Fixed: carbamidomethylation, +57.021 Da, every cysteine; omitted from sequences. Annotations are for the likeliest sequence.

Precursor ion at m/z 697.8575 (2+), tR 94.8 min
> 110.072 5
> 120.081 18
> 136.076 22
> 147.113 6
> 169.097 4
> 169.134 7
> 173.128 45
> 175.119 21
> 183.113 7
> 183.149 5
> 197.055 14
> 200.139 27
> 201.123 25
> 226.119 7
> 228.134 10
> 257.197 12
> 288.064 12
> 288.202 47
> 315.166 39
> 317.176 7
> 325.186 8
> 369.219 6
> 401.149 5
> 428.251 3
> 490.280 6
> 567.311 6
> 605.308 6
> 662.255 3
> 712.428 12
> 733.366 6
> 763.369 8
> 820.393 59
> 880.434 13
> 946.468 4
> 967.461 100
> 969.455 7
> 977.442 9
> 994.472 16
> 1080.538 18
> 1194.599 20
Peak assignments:
- y1 +R, 175.119
- y2 +I, 288.202
- y6, 763.369
- y7 +G, 820.393
- y8 +F, 967.461
- y9 +I, 1080.538
- y10 +N, 1194.599
- b2 +SI, 201.123
- b3 +N, 315.166
- b4 +I, 428.251
- b2-H2O, 183.113
- a2, 173.128
- int. IN-CO, 200.139
- int. IN, 228.134
- F immonium, 120.081
Best hit: SINIFGSSWDIR (high, 99%)
Theoretical neutral mass: 1393.6990 Da
Mass error: +1.0 ppm
Explained intensity: 68%
Bonds covered: 7 of 11
Source protein: V-type proton ATPase subunit a (LOC412810, A0A7M7IGA6)
Taxon: Apis mellifera
Measured neutral mass: 1393.700 Da
Order not shown by the fragments: S1-I2, S7-D10

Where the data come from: In terms of species, the sample is from Apis mellifera. Enzyme: trypsin. Analysis was carried out on Q Exactive.